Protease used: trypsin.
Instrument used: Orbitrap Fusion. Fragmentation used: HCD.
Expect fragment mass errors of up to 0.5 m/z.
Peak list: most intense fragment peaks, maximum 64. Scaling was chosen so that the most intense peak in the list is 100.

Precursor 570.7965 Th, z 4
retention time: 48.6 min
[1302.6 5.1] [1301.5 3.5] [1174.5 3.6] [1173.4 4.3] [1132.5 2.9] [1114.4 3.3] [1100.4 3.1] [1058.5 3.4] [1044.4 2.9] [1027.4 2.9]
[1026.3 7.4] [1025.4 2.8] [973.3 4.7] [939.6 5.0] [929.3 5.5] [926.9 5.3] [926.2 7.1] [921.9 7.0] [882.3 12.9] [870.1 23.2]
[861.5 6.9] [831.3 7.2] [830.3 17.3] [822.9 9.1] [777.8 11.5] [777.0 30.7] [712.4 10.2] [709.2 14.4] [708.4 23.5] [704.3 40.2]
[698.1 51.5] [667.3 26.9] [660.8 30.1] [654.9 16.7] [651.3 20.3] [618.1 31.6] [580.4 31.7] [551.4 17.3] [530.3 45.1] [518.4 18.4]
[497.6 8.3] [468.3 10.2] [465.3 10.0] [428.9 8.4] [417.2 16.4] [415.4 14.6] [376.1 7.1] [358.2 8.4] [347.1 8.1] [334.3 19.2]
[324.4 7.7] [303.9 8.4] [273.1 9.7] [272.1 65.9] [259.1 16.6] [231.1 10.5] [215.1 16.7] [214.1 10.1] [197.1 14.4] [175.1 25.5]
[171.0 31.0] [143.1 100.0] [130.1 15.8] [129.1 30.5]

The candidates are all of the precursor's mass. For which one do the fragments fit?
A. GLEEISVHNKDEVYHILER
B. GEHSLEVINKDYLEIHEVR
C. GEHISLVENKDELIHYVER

A

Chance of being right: 99%
Ion assignments: 175.1 (y1), 417.2 (y3), 530.3 (y4), 667.3 (y5), 334.3 (y5(2+)), 830.3 (y6), 929.3 (y7), 465.3 (y7(2+)), 1058.5 (y8), 1173.4 (y9), 1301.5 (y10), 651.3 (y10(2+)), 708.4 (y11(2+)), 777.0 (y12(2+)), 518.4 (y12(3+)), 551.4 (y13(3+)), 870.1 (y14(2+)), 580.4 (y14(3+)), 926.9 (y15(2+)), 618.1 (y15(3+)), 704.3 (y17(3+)), 171.0 (b2), 215.1 (b4(2+)), 1044.4 (b18-H2O(2+)), 143.1 (a2), 272.1 (a3), 831.3 (y6 iso1), 1174.5 (y9 iso1)